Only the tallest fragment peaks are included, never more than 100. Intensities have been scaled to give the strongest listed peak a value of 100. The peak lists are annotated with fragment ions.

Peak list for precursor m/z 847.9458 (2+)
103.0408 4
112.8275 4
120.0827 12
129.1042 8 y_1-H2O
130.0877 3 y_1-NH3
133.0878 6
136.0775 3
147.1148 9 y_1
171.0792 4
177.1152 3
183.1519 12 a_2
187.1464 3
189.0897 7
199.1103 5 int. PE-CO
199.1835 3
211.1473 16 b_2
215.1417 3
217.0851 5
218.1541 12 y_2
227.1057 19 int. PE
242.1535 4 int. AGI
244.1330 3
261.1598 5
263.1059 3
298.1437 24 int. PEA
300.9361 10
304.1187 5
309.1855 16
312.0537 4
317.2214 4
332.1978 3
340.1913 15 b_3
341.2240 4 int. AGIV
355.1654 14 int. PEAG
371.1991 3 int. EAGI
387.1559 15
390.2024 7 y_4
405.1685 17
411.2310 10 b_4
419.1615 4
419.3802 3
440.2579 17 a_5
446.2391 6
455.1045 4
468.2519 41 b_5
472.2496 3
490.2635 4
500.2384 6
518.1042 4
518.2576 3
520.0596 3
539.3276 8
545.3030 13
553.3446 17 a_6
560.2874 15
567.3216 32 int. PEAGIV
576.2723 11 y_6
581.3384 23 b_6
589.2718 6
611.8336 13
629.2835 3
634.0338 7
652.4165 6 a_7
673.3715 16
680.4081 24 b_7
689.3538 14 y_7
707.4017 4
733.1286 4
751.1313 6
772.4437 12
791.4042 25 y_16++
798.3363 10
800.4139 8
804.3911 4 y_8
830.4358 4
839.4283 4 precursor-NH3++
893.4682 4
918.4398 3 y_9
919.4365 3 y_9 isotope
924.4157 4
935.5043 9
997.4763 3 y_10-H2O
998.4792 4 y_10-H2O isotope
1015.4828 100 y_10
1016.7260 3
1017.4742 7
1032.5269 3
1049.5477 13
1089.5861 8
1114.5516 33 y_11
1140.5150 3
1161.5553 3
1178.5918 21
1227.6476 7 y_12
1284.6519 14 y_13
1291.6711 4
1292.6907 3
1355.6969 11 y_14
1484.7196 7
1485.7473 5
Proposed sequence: IPEAGIVPNDLGEGDAK
Match confidence: secure
Modified residues: none
Formula: C73H119N19O27
Neutral mass: 1693.877 Da
Likely also present: STDTIENYVINNANK (2+), giving 189.0897 is b_2, 261.1598 is y_2, 304.1187 is b_3, 332.1978 is y_3, 405.1685 is b_4, 446.2391 is y_4, 560.2874 is y_5, 673.3715 is y_6, 772.4437 is y_7, 935.5043 is y_8, 1049.5477 is y_9, 1178.5918 is y_10

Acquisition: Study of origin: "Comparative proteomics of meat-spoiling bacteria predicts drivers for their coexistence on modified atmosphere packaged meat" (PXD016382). Sample conditions: material: bacterial cells; medium: meat simulation medium; time: exponential growth phase. The sample was digested using trypsin. Instrument: Q Exactive HF-X, HCD.